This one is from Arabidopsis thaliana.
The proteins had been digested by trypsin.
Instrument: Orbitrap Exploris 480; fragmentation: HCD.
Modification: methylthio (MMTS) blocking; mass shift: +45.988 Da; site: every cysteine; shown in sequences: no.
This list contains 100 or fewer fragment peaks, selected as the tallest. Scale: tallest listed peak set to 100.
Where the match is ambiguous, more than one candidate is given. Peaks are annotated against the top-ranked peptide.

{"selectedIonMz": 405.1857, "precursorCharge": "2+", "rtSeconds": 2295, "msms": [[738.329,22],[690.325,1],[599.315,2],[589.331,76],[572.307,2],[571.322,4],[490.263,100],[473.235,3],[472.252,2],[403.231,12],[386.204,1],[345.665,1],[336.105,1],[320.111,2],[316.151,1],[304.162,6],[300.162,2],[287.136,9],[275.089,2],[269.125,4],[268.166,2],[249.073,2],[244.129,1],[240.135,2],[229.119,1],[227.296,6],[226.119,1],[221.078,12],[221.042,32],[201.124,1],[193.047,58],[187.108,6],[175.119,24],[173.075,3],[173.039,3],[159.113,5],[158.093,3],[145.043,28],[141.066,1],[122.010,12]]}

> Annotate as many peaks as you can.
175.119 [y1 +R], 304.162 [y2 +E], 403.231 [y3 +V], 490.263 [y4 +S], 589.331 [y5 +V], 738.329 [y6 +C], 221.042 [b2 +AC], 320.111 [b3 +V], 158.093 [y1-17], 287.136 [y2-17], 386.204 [y3-17], 472.252 [y4-18], 473.235 [y4-17], 571.322 [y5-18], 572.307 [y5-17], 193.047 [a2], 159.113 [internal VS-28], 187.108 [internal VS], 201.124 [internal VE-28], 221.078 [internal CV-28], 229.119 [internal VE], 249.073 [internal CV], 316.151 [internal SVE], 336.105 [internal CVS]

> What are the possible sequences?
ACVSVER (secure)